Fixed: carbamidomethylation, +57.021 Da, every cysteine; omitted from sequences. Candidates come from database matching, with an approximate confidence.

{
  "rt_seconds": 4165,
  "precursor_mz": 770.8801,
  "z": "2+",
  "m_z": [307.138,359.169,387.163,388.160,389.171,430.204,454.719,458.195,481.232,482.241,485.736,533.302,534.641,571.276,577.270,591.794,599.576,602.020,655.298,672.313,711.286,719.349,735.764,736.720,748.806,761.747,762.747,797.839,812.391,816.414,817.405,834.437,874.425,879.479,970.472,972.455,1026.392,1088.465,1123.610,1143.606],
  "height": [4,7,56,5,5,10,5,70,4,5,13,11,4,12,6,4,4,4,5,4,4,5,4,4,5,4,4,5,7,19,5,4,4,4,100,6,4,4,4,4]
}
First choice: [Gln->pyro-Glu]-QFQALPGPPALMCK, high, 90%
Precursor mass error: -7.9 ppm
Bond coverage: 6 of 13
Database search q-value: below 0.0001
Observed mass: 1539.746 Da
Order not shown by the fragments: Q1-Q3, P6-G7, P9-M12, C13-K14
Assigned peaks: 307.138 y2, 359.169 a3, 387.163 b3, 430.204 a4, 458.195 b4, 485.736 y9^2, 533.302 PGPPAL internal, 571.276 b5, 719.349 y6, 816.414 y7, 970.472 y9

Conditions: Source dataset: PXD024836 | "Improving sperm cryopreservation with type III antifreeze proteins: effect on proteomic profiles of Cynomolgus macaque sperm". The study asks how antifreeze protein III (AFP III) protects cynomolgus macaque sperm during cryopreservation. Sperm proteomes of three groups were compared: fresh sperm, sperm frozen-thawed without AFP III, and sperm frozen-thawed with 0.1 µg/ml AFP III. Experimental condition: organism: Macaca fascicularis; material: sperm. Digestion was done with trypsin. The spectra were recorded on timsTOF Pro.